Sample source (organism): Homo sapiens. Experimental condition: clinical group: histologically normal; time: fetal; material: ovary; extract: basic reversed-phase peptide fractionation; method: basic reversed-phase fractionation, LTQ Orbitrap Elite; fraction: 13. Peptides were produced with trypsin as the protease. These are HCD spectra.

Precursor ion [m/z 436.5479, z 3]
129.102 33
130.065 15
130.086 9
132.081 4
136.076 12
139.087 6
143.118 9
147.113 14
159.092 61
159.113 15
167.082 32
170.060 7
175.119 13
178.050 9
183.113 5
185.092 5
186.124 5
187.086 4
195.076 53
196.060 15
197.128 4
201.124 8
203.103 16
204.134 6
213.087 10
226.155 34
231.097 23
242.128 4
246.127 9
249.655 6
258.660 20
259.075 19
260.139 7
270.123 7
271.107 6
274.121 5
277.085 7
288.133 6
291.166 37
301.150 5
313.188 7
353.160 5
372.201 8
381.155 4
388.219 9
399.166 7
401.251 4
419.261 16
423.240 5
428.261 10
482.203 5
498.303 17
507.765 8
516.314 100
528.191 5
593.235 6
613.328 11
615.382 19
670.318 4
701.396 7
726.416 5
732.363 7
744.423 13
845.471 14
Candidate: EM[Oxidation]WTEVPKSGK, 99%
Molecular formula: C57H90N14O19S
Monoisotopic mass: 1306.6227 Da
Share of listed intensity explained: 63%
Bond coverage: 9 of 10
Matched peaks: 129.102 [y1-H2O]; 130.086 [y1-NH3]; 147.113 [y1]; 159.092 [immonium W]; 186.124 [y2-H2O]; 197.128 [internal VP]; 203.103 [internal TE-CO]; 204.134 [y2]; 213.087 [b2-CH4SO]; 226.155 [internal PK]; 231.097 [internal TE]; 249.655 [y5-H2O++]; 258.660 [y5++]; 259.075 [b2-H2O]; 260.139 [internal WT-CO]; 270.123 [internal WT-H2O]; 277.085 [b2]; 288.133 [internal WT]; 291.166 [y3]; 313.188 [internal PKS]; 399.166 [b3-CH4SO]; 401.251 [y4-H2O]; 419.261 [y4]; 423.240 [y8++]; 498.303 [y5-H2O]; 507.765 [y9-NH3++]; 516.314 [y5]; 615.382 [y6]; 726.416 [y7-H2O]; 744.423 [y7]; 845.471 [y8]